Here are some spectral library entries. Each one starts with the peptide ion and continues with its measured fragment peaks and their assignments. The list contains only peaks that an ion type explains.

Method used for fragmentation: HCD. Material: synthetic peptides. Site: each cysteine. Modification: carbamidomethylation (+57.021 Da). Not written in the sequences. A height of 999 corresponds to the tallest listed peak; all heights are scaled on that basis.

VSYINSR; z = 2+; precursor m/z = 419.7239
112.087 16 imm. R-NH3
136.076 455 imm. Y
158.092 28 y1-NH3
159.113 293 a2
169.097 15 b2-H2O
175.119 143 y1
187.107 156 b2
202.082 24 internal NS
223.107 116 internal SY-CO
228.135 21 internal IN
245.122 32 y2-NH3
249.159 131 internal YI-CO
251.102 52 internal SY
262.150 49 y2
277.154 35 internal YI
326.675 18 y5(2+)
332.160 54 b3-H2O
359.167 109 y3-NH3
364.186 14 internal SYI
376.193 372 y3
391.198 19 internal YIN
472.251 35 y4-NH3
489.277 488 y4
634.329 16 y5-H2O
635.315 32 y5-NH3
652.340 765 y5
721.363 85 y6-H2O
739.372 999 y6
Confidence in the match: very strong, 99%